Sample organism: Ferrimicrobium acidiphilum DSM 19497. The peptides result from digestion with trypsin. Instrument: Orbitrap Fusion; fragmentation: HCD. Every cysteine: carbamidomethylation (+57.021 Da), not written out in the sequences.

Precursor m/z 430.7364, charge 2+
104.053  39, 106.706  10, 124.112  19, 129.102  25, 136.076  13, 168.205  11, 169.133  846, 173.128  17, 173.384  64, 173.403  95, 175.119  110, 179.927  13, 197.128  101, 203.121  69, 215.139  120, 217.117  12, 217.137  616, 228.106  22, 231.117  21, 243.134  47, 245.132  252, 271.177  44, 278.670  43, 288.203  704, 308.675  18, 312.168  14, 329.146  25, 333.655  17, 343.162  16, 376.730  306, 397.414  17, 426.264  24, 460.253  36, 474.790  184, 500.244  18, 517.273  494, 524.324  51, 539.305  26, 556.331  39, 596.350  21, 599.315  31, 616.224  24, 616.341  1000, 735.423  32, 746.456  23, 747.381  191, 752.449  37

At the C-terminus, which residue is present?
Arginine (R).

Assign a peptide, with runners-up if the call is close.
LMVGGDLR 99%

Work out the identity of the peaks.
mz,ion
175.119,y1
288.203,y2
460.253,y4
517.273,y5
616.341,y6
308.675,y6²⁺
747.381,y7
245.132,b2
271.177,y2-NH3
500.244,y5-NH3
599.315,y6-NH3
217.137,a2
203.121,MV-CO internal
231.117,MV internal
329.146,VGGD internal
343.162,GGDL internal
104.053,imm. M

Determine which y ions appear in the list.
y1, y2, y4, y5, y6 and y7.

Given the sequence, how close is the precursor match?
A theoretical m/z of 430.7366 puts the error at -0.4 ppm.

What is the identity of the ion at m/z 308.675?
The signal at m/z 308.675 corresponds to y6²⁺, namely the last 6 residues (VGGDLR), charge 2+.